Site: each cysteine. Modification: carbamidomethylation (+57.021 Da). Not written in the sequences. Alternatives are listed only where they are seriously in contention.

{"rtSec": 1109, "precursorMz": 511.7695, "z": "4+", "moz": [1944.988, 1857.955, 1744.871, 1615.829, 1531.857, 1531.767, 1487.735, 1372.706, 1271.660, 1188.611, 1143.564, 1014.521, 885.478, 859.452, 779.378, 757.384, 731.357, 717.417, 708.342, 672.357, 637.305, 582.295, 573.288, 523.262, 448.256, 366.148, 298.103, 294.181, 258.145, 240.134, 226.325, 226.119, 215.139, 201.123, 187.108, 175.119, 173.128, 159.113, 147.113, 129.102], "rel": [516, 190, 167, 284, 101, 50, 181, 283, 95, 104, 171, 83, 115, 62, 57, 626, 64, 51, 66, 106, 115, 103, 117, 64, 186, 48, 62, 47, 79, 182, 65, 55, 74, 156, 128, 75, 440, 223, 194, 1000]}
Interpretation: VSLEKDTKEEKPQQQEK
Conf.: confident, 99%
Modifications: none
Molecular formula: C86H146N24O33
Theoretical neutral mass: 2043.0484 Da
Precursor error: +0.2 ppm
Bond coverage: 12 of 16
Organism: Rattus norvegicus
Residues the ladder does not order: P12-E16
Annotated peaks: 129.102 -> y1-H2O | 147.113 -> y1 | 159.113 -> a2 | 173.128 -> internal SL-CO | 187.108 -> b2 | 201.123 -> internal SL | 226.119 -> internal PQ | 258.145 -> y2-H2O | 582.295 -> y14^3+ | 672.357 -> b6 | 757.384 -> y6 | 885.478 -> y7 | 1014.521 -> y8 | 1143.564 -> y9 | 1271.660 -> y10 | 1372.706 -> y11 | 1487.735 -> y12 | 1615.829 -> y13 | 1744.871 -> y14 | 1857.955 -> y15 | 1944.988 -> y16
Likely also present: EDAANNYAR [z=2] - 175.119 -> y1 | 523.262 -> y4 | 637.305 -> y5 | 708.342 -> y6 | 779.378 -> y7

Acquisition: The analysed material came from Rattus norvegicus. Conditions of this sample: strain: Brown Norway; material: visual cortex. The proteins underwent trypsin digestion. Mass spectrometer: Orbitrap Exploris 480.